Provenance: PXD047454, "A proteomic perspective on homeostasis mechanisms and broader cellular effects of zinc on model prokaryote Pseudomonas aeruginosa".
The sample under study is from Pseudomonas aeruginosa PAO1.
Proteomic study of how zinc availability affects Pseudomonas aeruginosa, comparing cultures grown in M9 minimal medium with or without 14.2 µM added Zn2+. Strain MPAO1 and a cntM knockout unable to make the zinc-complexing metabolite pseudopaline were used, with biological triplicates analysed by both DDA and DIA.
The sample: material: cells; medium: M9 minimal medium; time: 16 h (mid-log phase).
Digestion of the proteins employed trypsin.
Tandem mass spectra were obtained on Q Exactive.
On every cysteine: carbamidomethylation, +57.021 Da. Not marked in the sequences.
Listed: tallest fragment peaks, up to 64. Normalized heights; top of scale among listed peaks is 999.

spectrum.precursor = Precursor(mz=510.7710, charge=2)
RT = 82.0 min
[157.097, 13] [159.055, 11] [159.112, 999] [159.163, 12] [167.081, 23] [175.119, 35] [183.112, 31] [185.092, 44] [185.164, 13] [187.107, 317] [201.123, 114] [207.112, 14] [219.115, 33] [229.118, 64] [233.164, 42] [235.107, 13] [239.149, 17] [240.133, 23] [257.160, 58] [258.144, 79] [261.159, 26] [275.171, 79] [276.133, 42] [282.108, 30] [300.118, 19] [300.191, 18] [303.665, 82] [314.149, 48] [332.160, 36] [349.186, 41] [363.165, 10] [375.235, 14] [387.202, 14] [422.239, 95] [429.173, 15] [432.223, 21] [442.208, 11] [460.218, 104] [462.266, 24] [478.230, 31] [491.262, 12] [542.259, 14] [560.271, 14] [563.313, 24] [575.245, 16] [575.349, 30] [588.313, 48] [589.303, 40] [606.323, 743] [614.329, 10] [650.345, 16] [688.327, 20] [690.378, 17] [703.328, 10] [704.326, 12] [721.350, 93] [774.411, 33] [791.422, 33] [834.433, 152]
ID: SVLDPSFQK
Estimated confidence: near certain, 99%
Formula: C46H73N11O15
Theoretical neutral mass: 1019.5288 Da
Mass error: -1.3 ppm
Explained intensity: 83%
Backbone bonds with an ion: 5 of 8
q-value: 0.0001
From protein: Probable sugar-binding periplasmic protein (PA3190, Q9HZ48)
Taxon: Pseudomonas aeruginosa
Order not fixed by the main ion series: S1-V2, P5-S6, Q8-K9
Peak labels:
y2: 275.171
y3: 422.239
y5: 606.323
y5++: 303.665
y6: 721.350
y7: 834.433
b2: 187.107
b3: 300.191
y2-H2O: 257.160
y2-NH3: 258.144
y4-H2O: 491.262
y5-H2O: 588.313
y6-NH3: 704.326
a2: 159.112
int. PS-CO: 157.097
int. PS-H2O: 167.081
int. PS: 185.092
int. LD-CO: 201.123
int. SF-CO: 207.112
int. LD: 229.118
int. SF: 235.107
int. FQ: 276.133
int. DPS-H2O: 282.108
int. DPS: 300.118
int. PSF-H2O: 314.149
int. PSF: 332.160
int. SFQ: 363.165
int. PSFQ: 460.218
Likely interfering peptide: IFILHADHEQNASTSTVR [z=4] - y1 175.119, b2 261.159, y3 375.235, y4 462.266, y5 563.313, y6 650.345